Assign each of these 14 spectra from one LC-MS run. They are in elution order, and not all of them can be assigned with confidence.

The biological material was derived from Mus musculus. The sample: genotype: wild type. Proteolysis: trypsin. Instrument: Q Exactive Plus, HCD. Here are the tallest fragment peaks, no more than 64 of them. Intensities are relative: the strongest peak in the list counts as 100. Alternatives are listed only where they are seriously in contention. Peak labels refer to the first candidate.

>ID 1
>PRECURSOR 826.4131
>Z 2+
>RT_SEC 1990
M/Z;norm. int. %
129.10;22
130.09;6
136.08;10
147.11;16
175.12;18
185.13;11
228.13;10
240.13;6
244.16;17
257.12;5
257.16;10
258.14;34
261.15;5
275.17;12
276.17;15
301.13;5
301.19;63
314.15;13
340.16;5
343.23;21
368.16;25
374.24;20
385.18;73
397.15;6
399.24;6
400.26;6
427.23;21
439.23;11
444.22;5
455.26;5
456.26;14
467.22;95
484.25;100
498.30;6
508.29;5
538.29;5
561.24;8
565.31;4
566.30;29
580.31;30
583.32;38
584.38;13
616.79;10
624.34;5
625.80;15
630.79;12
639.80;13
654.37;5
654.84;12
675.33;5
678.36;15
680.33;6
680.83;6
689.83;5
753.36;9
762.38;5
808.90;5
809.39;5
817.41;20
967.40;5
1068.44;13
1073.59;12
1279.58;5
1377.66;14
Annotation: 147.11 (y1 +K), 275.17 (y2 +Q), 374.24 (y3 +V), 584.38 (y5 +PI), 1073.59 (y9), 967.40 (b8), 1068.44 (b9 +T), 639.80 (b11²⁺ +PI), 1377.66 (b12 +V), 753.36 (b13²⁺ +Q), 129.10 (y1-H2O), 130.09 (y1-NH3), 257.16 (y2-H2O), 258.14 (y2-NH3), 561.24 (b5-H2O), 630.79 (b11-H2O²⁺), 680.33 (b12-H2O²⁺), 680.83 (b12-NH3²⁺), 817.41 (prec-H2O²⁺), 136.08 (immonium Y)
First choice: EGTYQGH(cam)HTPIVQK
Conf.: 20%
Close rivals: EGTYQGHH(cam)TPIVQK (20%)
The doubt is over which residue is modified.
Precursor neutral mass: 1650.812 Da

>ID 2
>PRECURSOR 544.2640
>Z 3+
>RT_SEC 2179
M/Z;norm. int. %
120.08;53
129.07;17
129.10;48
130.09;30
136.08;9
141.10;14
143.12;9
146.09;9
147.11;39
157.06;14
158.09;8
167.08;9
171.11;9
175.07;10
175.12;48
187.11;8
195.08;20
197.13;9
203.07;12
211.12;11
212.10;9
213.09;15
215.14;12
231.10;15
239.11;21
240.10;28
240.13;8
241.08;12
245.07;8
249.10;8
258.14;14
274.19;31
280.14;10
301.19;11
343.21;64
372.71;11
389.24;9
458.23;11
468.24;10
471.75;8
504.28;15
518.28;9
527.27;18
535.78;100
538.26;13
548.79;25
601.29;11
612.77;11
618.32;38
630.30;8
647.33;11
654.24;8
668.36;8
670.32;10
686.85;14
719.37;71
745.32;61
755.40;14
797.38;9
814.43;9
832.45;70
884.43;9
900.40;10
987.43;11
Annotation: 147.11 (y1 +K), 389.24 (y3 +LE), 518.28 (y4 +E), 548.79 (y8²⁺), 686.85 (y10²⁺ +FE), 458.23 (y10³⁺), 129.10 (y1-H2O), 130.09 (y1-NH3), 258.14 (y2-H2O), 814.43 (y6-NH3), 471.75 (y7-NH3²⁺), 241.08 (b2-H2O), 612.77 (b9-H2O²⁺), 231.10 (a2), 538.26 (prec-H2O³⁺), 120.08 (immonium F)
First choice: EEFEHQQK(cam)ELEK
Conf.: 35%
Precursor neutral mass: 1629.770 Da

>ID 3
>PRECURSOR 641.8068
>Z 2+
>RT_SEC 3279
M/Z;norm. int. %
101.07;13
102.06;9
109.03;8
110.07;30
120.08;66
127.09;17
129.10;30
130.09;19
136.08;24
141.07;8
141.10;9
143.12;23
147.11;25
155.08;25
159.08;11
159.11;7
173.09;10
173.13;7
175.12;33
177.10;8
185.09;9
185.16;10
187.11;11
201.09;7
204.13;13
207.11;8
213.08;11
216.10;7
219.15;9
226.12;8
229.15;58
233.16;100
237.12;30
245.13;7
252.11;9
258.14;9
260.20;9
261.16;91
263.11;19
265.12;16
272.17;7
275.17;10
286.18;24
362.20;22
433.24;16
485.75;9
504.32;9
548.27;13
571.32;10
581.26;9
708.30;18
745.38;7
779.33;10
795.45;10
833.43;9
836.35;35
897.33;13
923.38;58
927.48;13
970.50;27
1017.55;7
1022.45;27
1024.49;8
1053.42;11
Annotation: -
First choice: unassigned
Precursor neutral mass: 1281.599 Da

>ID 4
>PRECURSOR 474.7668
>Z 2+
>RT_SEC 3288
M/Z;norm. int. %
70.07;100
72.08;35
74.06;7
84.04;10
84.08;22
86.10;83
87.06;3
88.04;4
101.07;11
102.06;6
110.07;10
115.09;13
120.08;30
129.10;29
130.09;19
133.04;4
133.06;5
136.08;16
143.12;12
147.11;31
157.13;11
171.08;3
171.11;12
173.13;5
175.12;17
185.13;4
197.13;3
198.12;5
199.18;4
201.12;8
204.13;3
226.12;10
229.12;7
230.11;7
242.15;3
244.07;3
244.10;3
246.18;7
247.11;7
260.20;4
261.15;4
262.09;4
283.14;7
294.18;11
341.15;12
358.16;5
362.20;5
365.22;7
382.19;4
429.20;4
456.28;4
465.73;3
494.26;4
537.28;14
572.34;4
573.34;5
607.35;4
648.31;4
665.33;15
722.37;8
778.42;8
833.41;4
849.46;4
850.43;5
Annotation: 175.12 (y1 +R), 537.28 (y4 +SQF), 665.33 (y5 +Q), 778.42 (y6 +I), 849.46 (y7 +A), 171.11 (b2 +VA), 648.31 (y5-NH3), 143.12 (a2), 72.08 (immonium V), 84.04 (immonium Q-NH3), 86.10 (immonium L/I), 101.07 (immonium Q), 120.08 (immonium F)
First choice: VAIQSQFR
Conf.: 85%
Close rivals: AVQREAFK (5%)
The fragments do not clearly separate these candidates.
Chemical formula: C42H69N13O12 | Precursor neutral mass: 947.519 Da

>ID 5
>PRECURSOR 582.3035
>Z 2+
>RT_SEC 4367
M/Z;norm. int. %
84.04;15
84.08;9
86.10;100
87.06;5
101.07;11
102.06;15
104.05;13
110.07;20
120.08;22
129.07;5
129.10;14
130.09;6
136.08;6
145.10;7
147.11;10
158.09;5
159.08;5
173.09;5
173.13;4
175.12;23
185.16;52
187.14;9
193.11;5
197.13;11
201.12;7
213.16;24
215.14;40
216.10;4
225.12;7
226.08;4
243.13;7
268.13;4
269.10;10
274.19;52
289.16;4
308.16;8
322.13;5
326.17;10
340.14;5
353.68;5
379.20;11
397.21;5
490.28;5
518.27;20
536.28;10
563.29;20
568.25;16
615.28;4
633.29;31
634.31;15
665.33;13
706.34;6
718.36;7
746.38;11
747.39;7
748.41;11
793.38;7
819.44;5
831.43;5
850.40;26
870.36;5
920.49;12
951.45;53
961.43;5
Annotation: 175.12 (y1 +R), 274.19 (y2 +V), 536.28 (y4 +FD), 665.33 (y5 +E), 793.38 (y6 +Q), 850.40 (y7 +G), 951.45 (y8 +T), 213.16 (b2 +VL), 158.09 (y1-NH3), 518.27 (y4-H2O), 185.16 (a2), 159.08 (int. TG), 187.14 (int. LT-CO), 197.13 (int. LT-H2O), 215.14 (int. LT), 84.04 (immonium E-H2O), 86.10 (immonium L/I), 101.07 (immonium Q), 102.06 (immonium E), 120.08 (immonium F)
First choice: VLTGQEFDVR
Conf.: 99%
Chemical formula: C51H82N14O17 | Precursor neutral mass: 1162.592 Da

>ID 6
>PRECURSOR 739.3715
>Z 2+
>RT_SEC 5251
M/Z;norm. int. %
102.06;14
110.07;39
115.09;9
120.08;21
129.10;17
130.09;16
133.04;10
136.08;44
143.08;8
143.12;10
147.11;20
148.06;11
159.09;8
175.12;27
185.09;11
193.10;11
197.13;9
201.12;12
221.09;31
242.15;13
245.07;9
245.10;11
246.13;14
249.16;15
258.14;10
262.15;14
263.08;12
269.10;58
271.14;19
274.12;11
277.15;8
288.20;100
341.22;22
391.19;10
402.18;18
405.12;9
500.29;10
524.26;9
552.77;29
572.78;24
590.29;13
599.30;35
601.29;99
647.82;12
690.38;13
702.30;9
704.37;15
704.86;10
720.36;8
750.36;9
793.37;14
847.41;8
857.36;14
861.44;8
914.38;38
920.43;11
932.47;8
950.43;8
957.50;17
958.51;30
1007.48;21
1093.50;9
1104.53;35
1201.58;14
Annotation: 175.12 (y1 +R), 288.20 (y2 +L), 720.36 (y5 +YPD(cam)), 1007.48 (y8 +SAE), 1104.53 (y9 +P), 552.77 (y9²⁺), 1201.58 (y10 +P), 601.29 (y10²⁺), 277.15 (b2 +LY), 249.16 (a2), 102.06 (immonium E), 136.08 (immonium Y)
First choice: LYPPSAEYPD(cam)LR
Conf.: 35%
Close rivals: LYPPSAE(cam)YPDLR (30%)
The doubt is over which residue is modified.
Precursor neutral mass: 1476.728 Da

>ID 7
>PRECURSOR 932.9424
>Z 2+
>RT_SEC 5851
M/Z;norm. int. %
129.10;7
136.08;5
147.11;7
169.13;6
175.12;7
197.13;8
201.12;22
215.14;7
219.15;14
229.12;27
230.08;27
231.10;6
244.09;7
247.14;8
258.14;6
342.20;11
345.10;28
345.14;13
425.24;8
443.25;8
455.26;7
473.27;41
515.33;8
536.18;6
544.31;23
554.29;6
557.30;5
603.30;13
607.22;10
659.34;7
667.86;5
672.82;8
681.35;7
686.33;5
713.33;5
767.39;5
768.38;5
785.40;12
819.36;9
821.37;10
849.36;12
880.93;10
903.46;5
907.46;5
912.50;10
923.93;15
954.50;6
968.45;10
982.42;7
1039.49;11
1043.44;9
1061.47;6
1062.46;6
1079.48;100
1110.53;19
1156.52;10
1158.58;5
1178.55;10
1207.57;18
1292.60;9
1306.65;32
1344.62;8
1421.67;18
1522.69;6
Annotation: 147.11 (y1 +K), 473.27 (y4 +PTQ), 544.31 (y5 +A), 659.34 (y6 +D), 819.36 (y7 +C(cam)), 982.42 (y8 +Y), 1079.48 (y9 +P), 1178.55 (y10 +V), 1292.60 (y11 +N), 1522.69 (y13 +TE), 229.12 (b2 +DL), 342.20 (b3 +L), 443.25 (b4 +T), 686.33 (b6 +EN), 785.40 (b7 +V), 129.10 (y1-H2O), 258.14 (y2-NH3), 455.26 (y4-H2O), 1061.47 (y9-H2O), 1062.46 (y9-NH3), 425.24 (b4-H2O), 554.29 (b5-H2O), 767.39 (b7-H2O), 768.38 (b7-NH3), 201.12 (a2), 923.93 (prec-NH3²⁺), 169.13 (int. VP-CO), 197.13 (int. VP), 215.14 (int. LT), 231.10 (int. TE), 244.09 (int. EN), 345.14 (int. TEN), 536.18 (int. PYC(cam)D), 607.22 (int. PYC(cam)DA), 136.08 (immonium Y)
First choice: DLLTENVPYC(cam)DAPTQK via the M+1 peak
Conf.: 99%
Chemical formula: C80H126N20O29S | Precursor neutral mass: 1863.870 Da (M+1 peak)

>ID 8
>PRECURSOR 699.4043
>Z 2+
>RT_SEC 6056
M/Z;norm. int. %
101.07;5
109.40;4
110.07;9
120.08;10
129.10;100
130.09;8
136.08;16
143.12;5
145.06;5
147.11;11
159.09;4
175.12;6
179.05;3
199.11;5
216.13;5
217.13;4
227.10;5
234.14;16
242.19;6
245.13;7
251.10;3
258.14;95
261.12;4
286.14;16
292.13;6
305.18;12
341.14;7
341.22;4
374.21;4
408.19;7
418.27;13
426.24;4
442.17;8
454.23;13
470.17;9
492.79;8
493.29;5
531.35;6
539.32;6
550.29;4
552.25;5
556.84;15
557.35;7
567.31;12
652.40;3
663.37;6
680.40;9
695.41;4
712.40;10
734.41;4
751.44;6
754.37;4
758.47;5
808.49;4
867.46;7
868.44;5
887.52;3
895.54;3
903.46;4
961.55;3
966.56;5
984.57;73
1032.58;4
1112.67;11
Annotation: 147.11 (y1 +K), 234.14 (y2 +S), 305.18 (y3 +A), 418.27 (y4 +L), 531.35 (y5 +L), 758.47 (y7 +NL), 887.52 (y8 +E), 984.57 (y9 +P), 492.79 (y9²⁺), 1112.67 (y10 +K), 556.84 (y10²⁺), 286.14 (b2 +(cam)-DL), 754.37 (b6), 867.46 (b7 +L), 129.10 (y1-H2O), 130.09 (y1-NH3), 216.13 (y2-H2O), 966.56 (y9-H2O), 145.06 (a1), 258.14 (a2), 199.11 (int. PE-CO), 227.10 (int. PE), 242.19 (int. LK), 341.14 (int. PEN), 341.22 (int. NLL), 454.23 (int. PENL), 567.31 (int. PENLL), 680.40 (int. PENLLL)
First choice: (cam)-DLKPENLLLASK
Conf.: 70%
Precursor neutral mass: 1396.794 Da

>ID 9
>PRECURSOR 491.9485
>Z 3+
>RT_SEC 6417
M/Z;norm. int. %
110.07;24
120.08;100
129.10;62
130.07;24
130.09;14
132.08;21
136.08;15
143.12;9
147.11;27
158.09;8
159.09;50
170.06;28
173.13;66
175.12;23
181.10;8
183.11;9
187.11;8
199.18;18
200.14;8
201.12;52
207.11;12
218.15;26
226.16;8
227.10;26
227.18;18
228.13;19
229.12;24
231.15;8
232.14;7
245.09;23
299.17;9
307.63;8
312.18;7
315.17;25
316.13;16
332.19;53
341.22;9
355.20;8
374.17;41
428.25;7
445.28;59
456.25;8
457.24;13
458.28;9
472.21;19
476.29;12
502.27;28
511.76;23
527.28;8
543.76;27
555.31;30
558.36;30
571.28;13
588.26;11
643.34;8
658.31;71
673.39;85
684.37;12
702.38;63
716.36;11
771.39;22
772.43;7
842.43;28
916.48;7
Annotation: 147.11 (y1 +K), 218.15 (y2 +A), 332.19 (y3 +N), 445.28 (y4 +I), 558.36 (y5 +I), 673.39 (y6 +D), 201.12 (b2 +SL), 555.31 (b5 +KPE), 702.38 (b6 +F), 916.48 (b8 +VD), 129.10 (y1-H2O), 130.09 (y1-NH3), 200.14 (y2-H2O), 315.17 (y3-NH3), 428.25 (y4-NH3), 183.11 (b2-H2O), 684.37 (b6-H2O), 173.13 (a2), 199.18 (int. II-CO), 226.16 (int. KP), 227.10 (int. PE), 227.18 (int. II), 228.13 (int. IN), 229.12 (int. DI), 299.17 (int. INA), 341.22 (int. IIN), 355.20 (int. KPE), 374.17 (int. PEF), 456.25 (int. DIIN), 502.27 (int. KPEF), 588.26 (int. PEFVD), 120.08 (immonium F)
First choice: SLKPEFVDIINAK
Conf.: 99%
Chemical formula: C68H112N16O20 | Precursor neutral mass: 1472.824 Da

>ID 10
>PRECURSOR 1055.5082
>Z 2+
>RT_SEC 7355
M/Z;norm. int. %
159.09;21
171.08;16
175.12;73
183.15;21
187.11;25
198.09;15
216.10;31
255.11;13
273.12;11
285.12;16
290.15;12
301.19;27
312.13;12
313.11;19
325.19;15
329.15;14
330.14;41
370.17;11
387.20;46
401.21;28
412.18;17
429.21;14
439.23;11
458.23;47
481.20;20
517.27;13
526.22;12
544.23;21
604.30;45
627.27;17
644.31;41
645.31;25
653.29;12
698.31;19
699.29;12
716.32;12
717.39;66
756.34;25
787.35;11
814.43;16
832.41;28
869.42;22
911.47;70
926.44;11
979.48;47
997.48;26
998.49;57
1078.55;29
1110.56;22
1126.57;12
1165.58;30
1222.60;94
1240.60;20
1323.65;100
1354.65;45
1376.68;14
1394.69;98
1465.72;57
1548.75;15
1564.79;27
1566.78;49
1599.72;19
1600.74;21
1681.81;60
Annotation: 175.12 (y1 +R), 290.15 (y2 +D), 517.27 (y4 +NL), 604.30 (y5 +S), 717.39 (y6 +I), 832.41 (y7 +D), 979.48 (y8 +F), 1078.55 (y9 +V), 1165.58 (y10 +S), 1222.60 (y11 +G), 1323.65 (y12 +T), 1394.69 (y13 +A), 1465.72 (y14 +A), 1566.78 (y15 +T), 1681.81 (y16 +D), 216.10 (b2 +(cam)-GT), 273.12 (b3 +G), 330.14 (b4 +G), 429.21 (b5 +V), 544.23 (b6 +D), 716.32 (b8 +TA), 787.35 (b9 +A), 1376.68 (y13-H2O), 1548.75 (y15-H2O), 198.09 (b2-H2O), 255.11 (b3-H2O), 312.13 (b4-H2O), 526.22 (b6-H2O), 627.27 (b7-H2O), 698.31 (b8-H2O), 401.21 (a5), 187.11 (int. SV), 329.15 (int. GGVD)
First choice: (cam)-GTGGVDTAATGSVFDISNLDR
Conf.: 45%
Precursor neutral mass: 2109.002 Da

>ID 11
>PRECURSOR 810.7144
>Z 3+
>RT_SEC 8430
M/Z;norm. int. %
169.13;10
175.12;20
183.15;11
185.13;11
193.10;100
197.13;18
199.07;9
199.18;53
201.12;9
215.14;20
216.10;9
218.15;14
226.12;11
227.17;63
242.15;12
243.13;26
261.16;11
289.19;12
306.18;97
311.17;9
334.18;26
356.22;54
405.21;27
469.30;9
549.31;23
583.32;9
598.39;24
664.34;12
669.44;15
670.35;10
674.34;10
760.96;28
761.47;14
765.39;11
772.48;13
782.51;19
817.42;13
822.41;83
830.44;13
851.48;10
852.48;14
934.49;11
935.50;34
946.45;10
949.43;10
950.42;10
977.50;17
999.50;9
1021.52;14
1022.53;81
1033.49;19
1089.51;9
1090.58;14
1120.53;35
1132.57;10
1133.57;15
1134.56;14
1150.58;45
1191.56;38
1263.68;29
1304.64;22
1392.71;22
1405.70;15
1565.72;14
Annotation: 583.32 (y5), 670.35 (y6 +S), 817.42 (y7 +F), 946.45 (y8 +E), 1033.49 (y9 +S), 1120.53 (y10 +S), 1191.56 (y11 +A), 1304.64 (y12 +L), 1405.70 (y13 +T), 1565.72 (y14 +C(cam)), 334.18 (b2 +(cam)-YL), 405.21 (b3 +A), 193.10 (a1), 306.18 (a2)
First choice: (cam)-YLALESMC(cam)TLASSEFSHEAVK
Conf.: 65%
Precursor neutral mass: 2429.121 Da

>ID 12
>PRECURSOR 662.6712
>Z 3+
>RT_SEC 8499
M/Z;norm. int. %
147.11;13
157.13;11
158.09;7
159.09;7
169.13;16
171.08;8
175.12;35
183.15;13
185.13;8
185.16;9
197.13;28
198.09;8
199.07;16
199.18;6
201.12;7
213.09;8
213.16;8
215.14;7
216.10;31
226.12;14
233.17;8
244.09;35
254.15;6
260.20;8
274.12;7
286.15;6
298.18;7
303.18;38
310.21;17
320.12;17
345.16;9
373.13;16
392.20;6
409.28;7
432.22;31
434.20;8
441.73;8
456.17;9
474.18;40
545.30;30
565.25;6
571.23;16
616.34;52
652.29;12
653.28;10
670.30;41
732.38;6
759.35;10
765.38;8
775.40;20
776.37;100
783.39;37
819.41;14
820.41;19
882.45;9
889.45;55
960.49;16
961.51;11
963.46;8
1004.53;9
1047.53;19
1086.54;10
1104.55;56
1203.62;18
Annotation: 175.12 (y1 +R), 303.18 (y2 +Q), 432.22 (y3 +E), 545.30 (y4 +L), 616.34 (y5 +A), 776.37 (y6 +C(cam)), 889.45 (y7 +L), 960.49 (y8 +A), 1047.53 (y9 +S), 1104.55 (y10 +G), 1203.62 (y11 +V), 244.09 (b2 +(cam)-GE), 373.13 (b3 +E), 474.18 (b4 +T), 571.23 (b5 +P), 670.30 (b6 +V), 783.39 (b7 +I), 882.45 (b8 +V), 158.09 (y1-NH3), 286.15 (y2-NH3), 759.35 (y6-NH3), 1086.54 (y10-H2O), 456.17 (b4-H2O), 652.29 (b6-H2O), 765.38 (b7-H2O), 216.10 (a2), 157.13 (int. AL-CO), 169.13 (int. PV-CO), 185.13 (int. AL), 185.16 (int. VI-CO), 197.13 (int. PV), 213.16 (int. VI), 274.12 (int. LC(cam)), 298.18 (int. TPV), 310.21 (int. PVI), 345.16 (int. ALC(cam)), 409.28 (int. PVIV)
First choice: (cam)-GEETPVIVGSALC(cam)ALEQR
Conf.: 65%
Close rivals: GE(cam)ETPVIVGSALC(cam)ALEQR (5%)
The doubt is over which residue is modified.
Precursor neutral mass: 1984.992 Da

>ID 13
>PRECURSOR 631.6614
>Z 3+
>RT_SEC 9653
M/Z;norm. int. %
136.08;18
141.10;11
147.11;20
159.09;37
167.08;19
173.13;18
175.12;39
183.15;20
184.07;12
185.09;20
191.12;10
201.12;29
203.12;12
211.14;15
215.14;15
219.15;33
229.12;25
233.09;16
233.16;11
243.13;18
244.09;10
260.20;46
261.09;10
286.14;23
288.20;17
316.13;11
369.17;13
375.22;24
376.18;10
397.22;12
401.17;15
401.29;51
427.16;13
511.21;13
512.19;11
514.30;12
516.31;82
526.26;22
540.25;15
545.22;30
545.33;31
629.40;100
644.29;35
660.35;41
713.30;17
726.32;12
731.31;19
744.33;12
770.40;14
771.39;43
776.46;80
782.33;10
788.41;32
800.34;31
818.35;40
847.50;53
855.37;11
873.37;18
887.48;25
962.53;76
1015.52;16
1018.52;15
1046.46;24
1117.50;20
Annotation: 175.12 (y1 +R), 288.20 (y2 +I), 401.29 (y3 +L), 516.31 (y4 +D), 629.40 (y5 +L), 776.46 (y6 +F), 847.50 (y7 +A), 962.53 (y8 +D), 545.22 (b4), 644.29 (b5 +V), 731.31 (b6 +S), 818.35 (b7 +S), 1046.46 (b9 +LD), 1117.50 (b10 +A), 713.30 (b6-H2O), 800.34 (b7-H2O), 401.17 (b7-NH3²⁺), 173.13 (int. SL-CO), 201.12 (int. SL), 229.12 (int. EV), 376.18 (int. FLD)
First choice: K(cm)NDEVSSLDAFLDLIR
Conf.: 70%
Precursor neutral mass: 1891.962 Da

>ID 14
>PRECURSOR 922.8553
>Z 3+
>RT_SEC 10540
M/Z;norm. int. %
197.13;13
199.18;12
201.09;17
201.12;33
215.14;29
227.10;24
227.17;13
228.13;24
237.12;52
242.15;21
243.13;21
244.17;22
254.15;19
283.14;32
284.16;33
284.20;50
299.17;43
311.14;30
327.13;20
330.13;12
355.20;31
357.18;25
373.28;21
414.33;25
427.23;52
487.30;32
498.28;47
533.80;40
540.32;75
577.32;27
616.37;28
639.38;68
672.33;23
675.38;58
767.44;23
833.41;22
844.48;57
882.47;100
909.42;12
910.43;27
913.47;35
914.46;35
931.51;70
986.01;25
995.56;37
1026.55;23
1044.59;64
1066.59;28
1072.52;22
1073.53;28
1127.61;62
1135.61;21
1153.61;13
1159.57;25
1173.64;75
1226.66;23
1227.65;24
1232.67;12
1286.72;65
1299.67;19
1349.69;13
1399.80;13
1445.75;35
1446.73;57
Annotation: 373.28 (y3 +LLK), 616.37 (y5 +NE), 844.48 (y7 +DL), 931.51 (y8 +S), 1044.59 (y9 +I), 1173.64 (y10 +E), 1286.72 (y11 +L), 1399.80 (y12 +L), 299.17 (b2 +(cam)-IQ), 427.23 (b3 +Q), 540.32 (b4 +L), 639.38 (b5 +V), 767.44 (b6 +Q), 882.47 (b7 +D), 995.56 (b8 +I), 1066.59 (b9 +A), 1153.61 (b10 +S), 1135.61 (b10-H2O), 197.13 (int. LT-H2O), 199.18 (int. LL-CO), 201.12 (int. SL), 215.14 (int. LT), 227.17 (int. LL), 228.13 (int. VQ), 242.15 (int. QL), 243.13 (int. LE), 357.18 (int. QDI)
First choice: (cam)-IQQLVQDIASLTLLEISDLNELLK
Conf.: 70%
Precursor neutral mass: 2765.544 Da